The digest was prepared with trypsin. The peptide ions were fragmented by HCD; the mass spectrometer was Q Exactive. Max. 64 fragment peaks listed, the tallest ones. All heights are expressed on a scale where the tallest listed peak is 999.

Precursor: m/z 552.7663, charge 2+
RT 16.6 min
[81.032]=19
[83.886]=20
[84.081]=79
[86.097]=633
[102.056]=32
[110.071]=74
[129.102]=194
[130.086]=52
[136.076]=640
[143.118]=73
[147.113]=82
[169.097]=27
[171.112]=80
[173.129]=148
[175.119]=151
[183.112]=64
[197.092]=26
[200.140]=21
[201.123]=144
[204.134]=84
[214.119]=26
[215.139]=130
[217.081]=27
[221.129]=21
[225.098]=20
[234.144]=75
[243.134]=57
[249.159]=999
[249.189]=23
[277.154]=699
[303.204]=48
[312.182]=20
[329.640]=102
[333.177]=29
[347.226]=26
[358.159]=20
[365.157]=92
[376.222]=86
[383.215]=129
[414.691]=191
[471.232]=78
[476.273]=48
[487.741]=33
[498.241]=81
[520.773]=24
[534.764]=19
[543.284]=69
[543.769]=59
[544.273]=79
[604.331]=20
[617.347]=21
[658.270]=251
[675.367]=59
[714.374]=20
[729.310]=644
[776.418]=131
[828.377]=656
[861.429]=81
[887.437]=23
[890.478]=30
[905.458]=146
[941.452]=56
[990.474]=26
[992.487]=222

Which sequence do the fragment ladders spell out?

At charge 2+, a precursor m/z of 552.7663 gives a neutral mass of 1103.518 Da.

Stepping through the y ions from the C-terminus, beginning from water plus a proton (19.018):
y1 175.119: +156.101 = R
y2 312.182: +137.063 = H
y3 383.215: +71.033 = A
y4 498.241: +115.026 = D
y5 658.270: +160.029 = C(+57.02)
y6 729.310: +71.040 = A
y7 828.377: +99.067 = V
y8 941.452: +113.075 = L/I
Gap from the last y ion to MH+: 163.07 = Y

Reading from the N-terminal end, the b series starts at a proton (1.007):
b2 277.154: +276.147 = a gap that could be L/I + Y
b3 376.222: +99.068 = V

The peptide YLVAC[+57.0215]DAHR is the match, with a theoretical mass of 1103.518 Da. The ladders do not distinguish L from I.

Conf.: 99%
Explained peaks:
86.097 immonium L/I
110.071 immonium H
136.076 immonium Y
143.118 internal VA-CO
171.112 internal VA
175.119 y1
249.159 a2
277.154 b2
312.182 y2
329.640 y5++
365.157 y6++
376.222 b3
383.215 y3
414.691 y7++
471.232 y8++
498.241 y4
658.270 y5
729.310 y6
828.377 y7
941.452 y8
Likely co-fragmented peptide: ISETAQEISK (2+), giving y1 147.113, b2 201.123, y2 234.144, y3 347.226, y4 476.273, y5 604.331, y6 675.367, y7 776.418, y8 905.458, y9 992.487